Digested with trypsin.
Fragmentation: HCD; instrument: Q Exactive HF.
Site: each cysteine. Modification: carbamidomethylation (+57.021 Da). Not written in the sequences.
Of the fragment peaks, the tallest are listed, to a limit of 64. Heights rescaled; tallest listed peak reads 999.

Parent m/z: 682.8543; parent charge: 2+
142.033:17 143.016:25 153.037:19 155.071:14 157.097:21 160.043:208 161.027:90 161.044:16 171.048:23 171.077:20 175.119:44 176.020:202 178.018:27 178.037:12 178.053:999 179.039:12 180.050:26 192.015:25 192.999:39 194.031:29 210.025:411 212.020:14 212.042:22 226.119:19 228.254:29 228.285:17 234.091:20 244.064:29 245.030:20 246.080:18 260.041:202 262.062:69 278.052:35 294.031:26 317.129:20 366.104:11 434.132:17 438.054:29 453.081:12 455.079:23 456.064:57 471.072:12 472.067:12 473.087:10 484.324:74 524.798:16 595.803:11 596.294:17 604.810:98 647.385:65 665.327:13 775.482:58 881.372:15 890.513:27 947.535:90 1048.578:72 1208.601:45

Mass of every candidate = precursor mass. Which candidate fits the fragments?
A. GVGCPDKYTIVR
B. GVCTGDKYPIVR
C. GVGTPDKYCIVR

Best fit: B
The number of matched b and y ions is 5 for A, 14 for B and 5 for C.

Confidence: 0.99
Peak annotations:
mz,ion
604.810,y10 2+
947.535,y8
484.324,y4
1048.578,y9
647.385,y5
775.482,y6
1208.601,y10
175.119,y1
890.513,y7
157.097,b2
317.129,b3
596.294,y10-NH3 2+
524.798,y9 2+
881.372,b8
595.803,b11 2+